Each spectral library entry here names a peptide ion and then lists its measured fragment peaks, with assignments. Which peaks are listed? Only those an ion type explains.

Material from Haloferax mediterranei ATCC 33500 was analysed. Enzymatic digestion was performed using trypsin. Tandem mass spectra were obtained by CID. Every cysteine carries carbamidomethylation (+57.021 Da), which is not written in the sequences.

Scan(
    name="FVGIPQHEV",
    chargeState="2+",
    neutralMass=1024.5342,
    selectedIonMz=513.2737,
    mz=np.array([219.147, 609.293, 120.080, 304.163, 247.144, 779.402, 389.253, 417.247, 72.081, 384.184, 591.287, 86.093, 110.068, 504.767, 722.375, 70.064, 492.214]),
    intensity=np.array([100, 88, 64, 57, 46, 46, 44, 29, 24, 18, 14, 12, 11, 9, 8, 6, 6]),
    ion=["a2", "y5", "F immonium", "b3", "b2", "y7", "a4", "b4", "V immonium", "y3", "y5-H2O", "L/I immonium", "H immonium", "p-NH3²⁺", "y6", "P immonium", "PQHE internal"]
)
Probability correct: 98%

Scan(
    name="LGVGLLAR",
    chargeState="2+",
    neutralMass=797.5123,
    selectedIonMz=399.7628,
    mz=np.array([86.097, 72.081, 529.343, 685.434, 171.114, 314.711, 270.180, 359.240, 628.414, 440.288, 327.200, 472.327, 391.247, 246.154, 412.292, 185.130, 175.117, 158.090, 553.362]),
    intensity=np.array([100, 74, 66, 50, 38, 25, 20, 15, 14, 12, 12, 9, 7, 6, 5, 5, 5, 5, 4]),
    ion=["L/I immonium", "V immonium", "y5", "y7", "b2", "y6²⁺", "b3", "y3", "y6", "b5", "b4", "y4", "p-NH3²⁺", "y2", "a5", "LA internal", "y1", "y1-NH3", "b6"]
)
Probability correct: 99%

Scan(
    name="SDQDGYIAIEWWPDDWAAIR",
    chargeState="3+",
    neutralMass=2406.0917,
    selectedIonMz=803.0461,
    mz=np.array([159.091, 86.096, 943.460, 472.234, 102.054, 565.279, 175.119, 430.271, 850.356, 373.163, 963.441, 731.382, 331.122, 1129.543, 666.239, 359.240, 1092.480, 203.065, 779.322, 84.043, 514.191, 316.128]),
    intensity=np.array([100, 46, 45, 40, 13, 13, 11, 9, 8, 8, 8, 8, 7, 7, 7, 7, 7, 7, 7, 6, 6, 6]),
    ion=["W immonium", "L/I immonium", "y8", "y8²⁺", "E immonium", "y9²⁺", "y1", "y4", "b8", "WW internal", "b9", "y6", "b3", "y9", "b6", "y3", "b10", "b2", "b7", "E-H2O immonium", "WPDD internal", "EW internal"]
)
Probability correct: 90%

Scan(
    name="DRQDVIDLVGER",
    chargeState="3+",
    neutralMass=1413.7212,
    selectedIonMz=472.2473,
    mz=np.array([86.096, 361.183, 614.288, 460.253, 688.358, 842.397, 727.373, 72.079, 955.486, 515.216, 573.327, 364.194, 229.117, 213.158, 187.072, 801.436, 258.111, 442.255, 421.706]),
    intensity=np.array([100, 61, 50, 35, 27, 24, 19, 18, 16, 14, 12, 11, 9, 9, 7, 7, 6, 5, 5]),
    ion=["L/I immonium", "y3", "b5", "y4", "y6", "b7", "b6", "V immonium", "b8", "b4", "y5", "b6²⁺", "ID internal", "VI internal", "GE internal", "y7", "b4²⁺", "y8-NH3²⁺", "b7²⁺"]
)
Probability correct: 99%

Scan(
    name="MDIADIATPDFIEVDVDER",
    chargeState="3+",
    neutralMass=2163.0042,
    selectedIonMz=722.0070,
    mz=np.array([86.096, 861.387, 304.159, 633.278, 360.158, 732.352, 831.381, 72.081, 419.185, 120.081, 70.064, 730.343, 843.392, 1190.507, 974.461, 487.750, 74.060, 659.316]),
    intensity=np.array([100, 90, 79, 79, 60, 44, 39, 37, 36, 35, 24, 22, 21, 18, 17, 17, 16, 16]),
    ion=["L/I immonium", "y7", "y2", "y5", "b3", "y6", "b8", "V immonium", "y3", "F immonium", "P immonium", "b7", "y7-H2O", "b11", "y8", "y8²⁺", "T immonium", "b6"]
)
Probability correct: 99%